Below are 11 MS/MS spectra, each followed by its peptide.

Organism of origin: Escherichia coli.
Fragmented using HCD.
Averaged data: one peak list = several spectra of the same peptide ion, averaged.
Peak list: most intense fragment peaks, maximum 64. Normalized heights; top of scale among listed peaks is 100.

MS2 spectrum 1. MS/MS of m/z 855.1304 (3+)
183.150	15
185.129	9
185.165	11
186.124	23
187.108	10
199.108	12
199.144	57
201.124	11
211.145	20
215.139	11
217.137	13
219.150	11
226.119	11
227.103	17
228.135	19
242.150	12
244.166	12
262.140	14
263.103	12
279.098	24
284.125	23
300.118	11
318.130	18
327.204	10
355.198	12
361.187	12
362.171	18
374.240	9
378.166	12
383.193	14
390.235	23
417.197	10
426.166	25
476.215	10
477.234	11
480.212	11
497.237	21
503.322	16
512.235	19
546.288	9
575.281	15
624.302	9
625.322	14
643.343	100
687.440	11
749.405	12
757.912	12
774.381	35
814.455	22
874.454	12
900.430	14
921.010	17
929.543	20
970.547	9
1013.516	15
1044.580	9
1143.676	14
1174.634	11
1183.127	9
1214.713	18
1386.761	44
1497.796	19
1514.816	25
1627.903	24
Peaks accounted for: 199.14 -> b2; 1386.76 -> y13; 1514.82 -> y14; 426.17 -> internal-YDF; 1627.90 -> y15; 390.24 -> y3; 814.46 -> y15^2; 929.54 -> y8; 1497.80 -> y14-NH3; 1214.71 -> y11; 362.17 -> internal-DFV; 921.01 -> y17^2; 503.32 -> y4; 262.14 -> y2; 1143.68 -> y10; 361.19 -> internal-FVN; 378.17 -> internal-VYD; 749.41 -> y14-NH3^2; 757.91 -> y14^2; 687.44 -> y6; 477.23 -> b4; 187.11 -> y3-NH3^2; 327.20 -> internal-NVI; 476.22 -> internal-DFVN; 1183.13 -> y21^2; 624.30 -> b5; 970.55 -> y18^2
First choice: VVYDFVNVIQGDATLNQALIKDK (confident)
Formula: C116H187N29O36
Calculated mass: 2562.3694 Da
Explained intensity: 43%
From protein: Septum site-determining protein MinD (minD, P0AEZ3)
Species: Escherichia coli
Order taken from the database: Y3-D4, N7-V8, G11-D12, T14-L15, N16-Q17, A18-L19, D22-K23

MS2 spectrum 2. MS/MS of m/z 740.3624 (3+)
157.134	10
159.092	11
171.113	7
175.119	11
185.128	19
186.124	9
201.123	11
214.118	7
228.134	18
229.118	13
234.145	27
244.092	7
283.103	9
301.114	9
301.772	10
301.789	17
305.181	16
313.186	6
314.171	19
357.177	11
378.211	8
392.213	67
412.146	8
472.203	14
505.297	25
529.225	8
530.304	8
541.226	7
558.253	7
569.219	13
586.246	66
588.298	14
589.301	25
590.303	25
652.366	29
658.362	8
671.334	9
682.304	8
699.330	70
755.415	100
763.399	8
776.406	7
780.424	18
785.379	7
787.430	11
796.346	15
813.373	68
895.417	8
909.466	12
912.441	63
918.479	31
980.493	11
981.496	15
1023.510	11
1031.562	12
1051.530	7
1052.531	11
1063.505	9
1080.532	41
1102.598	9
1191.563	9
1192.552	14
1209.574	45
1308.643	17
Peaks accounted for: 755.42 -> y6; 918.48 -> y7; 1031.56 -> y8; 175.12 -> y1; 159.09 -> imm. W; 1102.60 -> y9; 658.36 -> y5; 378.21 -> y6^2; 530.30 -> y4
First choice: WSELDEQTQALYPQQNLR (fairly confident)
Formula: C97H147N27O33
Calculated mass: 2218.0655 Da
Explained intensity: 16%
From protein: Riboflavin biosynthesis protein RibD (ribD, P25539)
Species: Escherichia coli
Order taken from the database: W1-Q9, Q15-L17

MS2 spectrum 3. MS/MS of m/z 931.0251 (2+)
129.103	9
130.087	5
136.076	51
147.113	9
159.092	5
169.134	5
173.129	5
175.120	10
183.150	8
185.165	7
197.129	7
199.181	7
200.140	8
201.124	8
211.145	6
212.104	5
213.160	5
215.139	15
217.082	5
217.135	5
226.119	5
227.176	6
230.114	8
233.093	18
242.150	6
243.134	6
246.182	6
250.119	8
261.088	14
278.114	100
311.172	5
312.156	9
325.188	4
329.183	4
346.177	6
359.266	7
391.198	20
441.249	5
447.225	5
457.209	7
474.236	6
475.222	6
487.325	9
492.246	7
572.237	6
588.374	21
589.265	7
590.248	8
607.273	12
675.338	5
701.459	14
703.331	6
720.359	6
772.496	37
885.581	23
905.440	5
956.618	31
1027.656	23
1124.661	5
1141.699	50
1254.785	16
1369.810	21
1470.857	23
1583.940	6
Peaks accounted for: 278.11 -> b2; 136.08 -> imm. Y; 1141.70 -> y11; 772.50 -> y7; 956.62 -> y9; 1470.86 -> y14; 885.58 -> y8; 1027.66 -> y10; 1369.81 -> y13; 588.37 -> y5; 391.20 -> b3; 1254.79 -> y12; 215.14 -> internal-LT; 261.09 -> b2-NH3; 701.46 -> y6; 607.27 -> b5; 487.33 -> y4; 147.11 -> y1; 129.10 -> y1-H2O; 250.12 -> a2; 230.11 -> internal-TQ; 590.25 -> b5-NH3; 197.13 -> internal-LT-H2O; 589.27 -> b5-H2O; 185.17 -> internal-LV-CO; 359.27 -> y3; 492.25 -> b4; 242.15 -> internal-QL; 246.18 -> y2; 475.22 -> b4-NH3; 720.36 -> b6; 1583.94 -> y15; 703.33 -> b6-NH3; 474.24 -> b4-H2O; 311.17 -> internal-NLT-H2O; 1124.66 -> y11-NH3; 130.09 -> y1-NH3; 213.16 -> internal-LV; 217.08 -> internal-TD; 905.44 -> b8; 212.10 -> internal-TQ-H2O; 329.18 -> internal-NLT
First choice: YNLTDINAAIALTQLVK (confident)
Formula: C84H141N21O26
Calculated mass: 1860.0357 Da
Explained intensity: 81%
From protein: UDP-4-amino-4-deoxy-L-arabinose--oxoglutarate aminotransferase (arnB, P77690)
Species: Escherichia coli
Order taken from the database: Y1-N2

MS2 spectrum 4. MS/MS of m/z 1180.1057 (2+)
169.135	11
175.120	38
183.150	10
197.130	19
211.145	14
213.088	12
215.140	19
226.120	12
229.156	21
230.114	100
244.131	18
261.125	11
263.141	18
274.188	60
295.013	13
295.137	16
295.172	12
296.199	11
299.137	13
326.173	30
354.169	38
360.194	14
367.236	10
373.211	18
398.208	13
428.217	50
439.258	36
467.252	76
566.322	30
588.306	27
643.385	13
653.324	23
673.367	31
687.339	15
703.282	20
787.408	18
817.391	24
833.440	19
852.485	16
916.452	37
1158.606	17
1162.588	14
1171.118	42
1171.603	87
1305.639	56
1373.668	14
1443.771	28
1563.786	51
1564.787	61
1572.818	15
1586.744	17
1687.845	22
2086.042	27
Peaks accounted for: 1171.60 -> precursor-NH3^2; 274.19 -> y2; 1171.12 -> precursor-H2O^2; 175.12 -> y1; 916.45 -> y8; 673.37 -> y6; 1443.77 -> b12; 2086.04 -> b18; 787.41 -> y7; 1586.74 -> y13-NH3; 1572.82 -> b13; 687.34 -> y11^2; 360.19 -> b3; 1373.67 -> y11; 643.39 -> b6; 261.13 -> b2; 296.20 -> internal-PVV; 367.24 -> internal-PVVA
First choice: YPVVALITEWRDENGNVEVR (fairly confident)
Formula: C105H163N29O33
Calculated mass: 2358.1968 Da
Explained intensity: 34%
From protein: CTP synthase (pyrG, P0A7E5)
Species: Escherichia coli
Order taken from the database: Y1-P2, V4-L6, I7-E9, W10-D12, G15-E18

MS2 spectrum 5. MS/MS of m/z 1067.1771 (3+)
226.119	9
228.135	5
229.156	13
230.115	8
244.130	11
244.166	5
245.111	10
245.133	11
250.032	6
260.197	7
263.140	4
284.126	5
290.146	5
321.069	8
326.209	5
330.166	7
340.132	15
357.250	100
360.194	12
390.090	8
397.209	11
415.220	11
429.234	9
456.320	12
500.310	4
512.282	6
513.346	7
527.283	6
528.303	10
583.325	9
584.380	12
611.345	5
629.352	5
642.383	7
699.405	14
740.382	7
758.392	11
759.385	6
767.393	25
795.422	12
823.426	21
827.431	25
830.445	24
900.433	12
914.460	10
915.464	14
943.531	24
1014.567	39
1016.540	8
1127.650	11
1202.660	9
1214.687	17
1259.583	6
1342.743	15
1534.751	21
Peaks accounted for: 357.25 -> y3; 699.41 -> y7; 584.38 -> y6; 456.32 -> y4; 415.22 -> b4; 397.21 -> b4-H2O; 758.39 -> b7; 528.30 -> b5; 429.23 -> internal-VSEI; 740.38 -> b7-H2O; 260.20 -> y2; 513.35 -> y5; 330.17 -> internal-SEI; 1259.58 -> b13-H2O; 759.39 -> b7 iso1; 228.14 -> internal-AGV; 629.35 -> b6; 611.35 -> b6-H2O; 500.31 -> a5
First choice: VVSEITESNGSSSM(ox)ASVC(cam)GASLALM(ox)DAGVPIK (fairly confident)
Formula: C131H223N35O51S3
Calculated mass: 3198.5094 Da
Explained intensity: 36%
From protein: Polyribonucleotide nucleotidyltransferase (pnp, P05055)
Species: Escherichia coli
Order taken from the database: V1-E4, S8-M25, I31-K32

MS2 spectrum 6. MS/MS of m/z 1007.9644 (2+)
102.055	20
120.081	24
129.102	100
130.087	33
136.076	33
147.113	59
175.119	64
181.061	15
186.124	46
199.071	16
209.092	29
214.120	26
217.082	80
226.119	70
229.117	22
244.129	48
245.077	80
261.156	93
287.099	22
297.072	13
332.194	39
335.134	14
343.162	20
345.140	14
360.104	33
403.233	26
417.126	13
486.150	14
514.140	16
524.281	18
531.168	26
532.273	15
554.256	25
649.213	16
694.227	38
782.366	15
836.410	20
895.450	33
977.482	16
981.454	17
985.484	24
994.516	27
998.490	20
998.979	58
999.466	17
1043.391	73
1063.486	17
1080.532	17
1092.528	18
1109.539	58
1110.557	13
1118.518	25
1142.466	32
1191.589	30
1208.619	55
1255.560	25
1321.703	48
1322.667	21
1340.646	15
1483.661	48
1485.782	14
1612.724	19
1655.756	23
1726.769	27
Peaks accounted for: 129.10 -> y1-H2O; 261.16 -> y2; 217.08 -> a2; 245.08 -> b2; 1043.39 -> b9; 147.11 -> y1; 1109.54 -> y10; 1208.62 -> y11; 1483.66 -> b13; 1321.70 -> y12; 244.13 -> y2-NH3; 332.19 -> y3; 694.23 -> b6; 136.08 -> imm. Y; 130.09 -> y1-NH3; 360.10 -> b3; 1142.47 -> b10; 1191.59 -> y11-NH3; 403.23 -> y4; 531.17 -> b5; 1255.56 -> b11; 287.10 -> internal-DGN; 229.12 -> internal-LD; 102.06 -> imm. E; 1092.53 -> y10-NH3; 999.47 -> precursor-NH3^2; 514.14 -> b5-NH3; 532.27 -> y5; 335.13 -> internal-GNY; 417.13 -> b4; 1110.56 -> y10 iso1
First choice: DEDGNYLVDVILDEAANK plus a sodium ion in place of a proton (+21.982 Da), site not determined (confident)
From protein: 6-phosphogluconate dehydrogenase, decarboxylating (gnd, P00350)
Species: Escherichia coli

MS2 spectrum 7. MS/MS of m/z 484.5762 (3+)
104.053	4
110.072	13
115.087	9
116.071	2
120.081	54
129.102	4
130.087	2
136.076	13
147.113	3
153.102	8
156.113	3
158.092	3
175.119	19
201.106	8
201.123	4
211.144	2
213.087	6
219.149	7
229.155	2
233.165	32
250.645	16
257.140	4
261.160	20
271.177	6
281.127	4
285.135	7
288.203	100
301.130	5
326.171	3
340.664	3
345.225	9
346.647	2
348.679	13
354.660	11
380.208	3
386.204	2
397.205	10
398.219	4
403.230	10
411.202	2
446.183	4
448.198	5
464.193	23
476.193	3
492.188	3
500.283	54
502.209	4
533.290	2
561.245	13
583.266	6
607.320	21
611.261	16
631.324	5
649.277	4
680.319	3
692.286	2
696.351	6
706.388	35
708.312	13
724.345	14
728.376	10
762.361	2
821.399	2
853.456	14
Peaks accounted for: 288.20 -> y2; 500.28 -> y4; 120.08 -> imm. F; 233.17 -> internal-FI-CO; 464.19 -> b3; 261.16 -> internal-FI; 175.12 -> y1; 611.26 -> b4; 250.65 -> y4^2; 724.35 -> b5; 110.07 -> imm. H; 136.08 -> imm. Y; 728.38 -> y6; 403.23 -> y3; 285.14 -> internal-HF; 583.27 -> a4; 696.35 -> a5; 213.09 -> internal-PD; 271.18 -> y2-NH3; 301.13 -> internal-YH; 631.32 -> y5; 448.20 -> internal-YHF; 104.05 -> imm. M; 257.14 -> internal-HF-CO; 398.22 -> internal-HFI; 446.18 -> b3-H2O; 158.09 -> y1-NH3; 326.17 -> internal-PDL; 411.20 -> b6^2; 821.40 -> b6; 386.20 -> y3-NH3; 211.14 -> internal-IP
First choice: YYHFIPMPDLR (confident)
Formula: C70H98N16O16S
Calculated mass: 1450.7067 Da
Explained intensity: 67%
From protein: Cyclic di-GMP-binding protein (bcsB, P37652)
Species: Escherichia coli
Order taken from the database: Y1-H3

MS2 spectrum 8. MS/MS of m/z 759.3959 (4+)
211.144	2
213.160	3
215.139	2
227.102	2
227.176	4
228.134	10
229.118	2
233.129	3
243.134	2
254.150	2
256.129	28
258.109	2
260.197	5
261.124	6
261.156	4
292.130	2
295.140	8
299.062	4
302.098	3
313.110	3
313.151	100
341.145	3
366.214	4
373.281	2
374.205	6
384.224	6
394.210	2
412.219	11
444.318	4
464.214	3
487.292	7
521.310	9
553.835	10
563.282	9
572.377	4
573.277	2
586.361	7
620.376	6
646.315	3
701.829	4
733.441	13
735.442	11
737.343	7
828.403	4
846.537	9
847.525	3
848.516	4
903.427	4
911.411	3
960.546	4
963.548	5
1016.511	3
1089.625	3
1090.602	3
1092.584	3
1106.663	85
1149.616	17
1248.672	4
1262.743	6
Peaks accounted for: 1149.62 -> y10; 735.44 -> y6; 563.28 -> b5; 737.34 -> b13^2; 963.55 -> y8; 260.20 -> y2; 1248.67 -> y11; 701.83 -> b12^2; 848.52 -> y7; 903.43 -> b8; 572.38 -> y5; 444.32 -> y4; 828.40 -> b15-H2O^2; 1092.58 -> y9; 464.21 -> b4; 1016.51 -> b9; 573.28 -> b10^2; 373.28 -> y3
First choice: YGDKVPENLEEQAISLVGEDLYQALIK (confident)
Formula: C136H216N32O46
Calculated mass: 3033.5546 Da
Explained intensity: 20%
From protein: UDP-galactopyranose mutase (glf, P37747)
Species: Escherichia coli
Order taken from the database: Y1-K4, P6-N8, E11-Q12, I14-L16, I26-K27

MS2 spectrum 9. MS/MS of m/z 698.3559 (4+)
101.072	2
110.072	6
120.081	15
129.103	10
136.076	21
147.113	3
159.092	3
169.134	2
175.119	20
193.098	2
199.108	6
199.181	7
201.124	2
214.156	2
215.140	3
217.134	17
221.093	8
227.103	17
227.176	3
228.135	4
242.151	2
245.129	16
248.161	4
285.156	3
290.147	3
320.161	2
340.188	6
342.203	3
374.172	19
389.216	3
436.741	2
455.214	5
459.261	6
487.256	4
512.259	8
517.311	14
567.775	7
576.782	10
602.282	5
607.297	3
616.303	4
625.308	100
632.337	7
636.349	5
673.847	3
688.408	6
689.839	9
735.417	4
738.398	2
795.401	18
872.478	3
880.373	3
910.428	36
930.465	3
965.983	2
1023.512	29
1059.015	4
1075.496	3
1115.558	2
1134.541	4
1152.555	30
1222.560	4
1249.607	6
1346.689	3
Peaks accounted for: 136.08 -> imm. Y; 129.10 -> y1-H2O; 221.09 -> b2; 688.41 -> y6; 110.07 -> imm. H; 1059.02 -> y19^2; 248.16 -> y2; 147.11 -> y1; 930.47 -> y16^2; 193.10 -> a2; 1115.56 -> y20^2; 965.98 -> y17^2; 320.16 -> b3; 101.07 -> imm. Q
First choice: YGVQLIDAAYEAHEEKGEVPVMITK (fairly confident)
Formula: C125H196N30O40S
Calculated mass: 2789.3946 Da
Explained intensity: 14%
From protein: 23S rRNA 5-hydroxycytidine C2501 synthase (rlhA, P76104)
Species: Escherichia coli
Order taken from the database: Y1-G2, Q4-L5, D7-A8, Y10-V19, P20-I23

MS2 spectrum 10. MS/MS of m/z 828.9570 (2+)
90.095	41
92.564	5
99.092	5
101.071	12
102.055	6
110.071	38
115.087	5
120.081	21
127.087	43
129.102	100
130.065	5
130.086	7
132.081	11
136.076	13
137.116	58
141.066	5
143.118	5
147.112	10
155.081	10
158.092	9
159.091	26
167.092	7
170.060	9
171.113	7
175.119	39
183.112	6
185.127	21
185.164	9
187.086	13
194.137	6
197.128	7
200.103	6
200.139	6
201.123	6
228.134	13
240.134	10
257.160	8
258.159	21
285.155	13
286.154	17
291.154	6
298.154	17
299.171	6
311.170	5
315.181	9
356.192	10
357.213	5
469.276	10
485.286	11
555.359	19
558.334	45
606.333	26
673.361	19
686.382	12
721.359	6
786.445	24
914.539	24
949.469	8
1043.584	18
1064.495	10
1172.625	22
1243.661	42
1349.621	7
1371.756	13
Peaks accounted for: 558.33 -> y5; 1243.66 -> y11; 175.12 -> y1; 159.09 -> imm. W; 786.45 -> y7; 914.54 -> y8; 1172.63 -> y10; 258.16 -> a2; 673.36 -> y6; 1043.58 -> y9; 286.15 -> b2; 285.16 -> internal-NAV; 1371.76 -> y12; 686.38 -> y12^2; 485.29 -> b4; 158.09 -> y1-NH3; 257.16 -> y2-NH3; 102.06 -> imm. E; 357.21 -> internal-KID
First choice: VWKAEEKIDNAVVR (confident)
Formula: C74H121N21O22
Calculated mass: 1655.8995 Da
Explained intensity: 36%
From protein: Ecotin (eco, P23827)
Species: Escherichia coli
Order taken from the database: V1-W2, N10-V13

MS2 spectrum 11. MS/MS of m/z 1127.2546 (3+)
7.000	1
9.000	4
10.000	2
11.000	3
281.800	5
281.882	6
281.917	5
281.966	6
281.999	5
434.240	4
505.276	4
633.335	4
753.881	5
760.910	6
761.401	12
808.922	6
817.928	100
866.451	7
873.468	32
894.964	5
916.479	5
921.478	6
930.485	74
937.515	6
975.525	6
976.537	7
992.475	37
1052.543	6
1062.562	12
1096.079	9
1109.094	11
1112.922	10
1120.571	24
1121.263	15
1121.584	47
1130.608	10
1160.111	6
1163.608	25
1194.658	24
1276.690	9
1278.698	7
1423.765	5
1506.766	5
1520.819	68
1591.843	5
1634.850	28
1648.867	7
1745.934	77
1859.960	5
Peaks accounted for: 817.93 -> b14^2; 1745.93 -> y17; 930.49 -> b17^2; 1520.82 -> y14; 1121.58 -> precursor-NH3^3; 992.48 -> b8; 873.47 -> y17^2; 1634.85 -> b14; 1163.61 -> y11; 1120.57 -> b9; 1194.66 -> y23^2; 1121.26 -> precursor-H2O^3; 1062.56 -> y10; 761.40 -> y7; 1109.09 -> b20^2; 1130.61 -> y22^2; 1276.69 -> y12; 976.54 -> y9 iso1; 1648.87 -> y16; 866.45 -> b15^2; 760.91 -> y14^2; 937.52 -> y18^2; 1052.54 -> b19^2; 921.48 -> b17-H2O^2; 808.92 -> b14-H2O^2; 975.53 -> y9; 1506.77 -> b13; 1859.96 -> b17; 753.88 -> b13^2; 894.96 -> b16^2; 1423.77 -> y13; 1591.84 -> y15; 633.34 -> y6; 505.28 -> y5; 434.24 -> y4
First choice: YSVLEREDKPTTSKPGAPFITSTLQQAASTR (confident)
Formula: C147H239N41O50
Calculated mass: 3378.7419 Da
Explained intensity: 91%
From protein: DNA topoisomerase 1 (topA, P06612)
Species: Escherichia coli
Order taken from the database: Y1-D8, P10-S13, T23-L24, A28-R31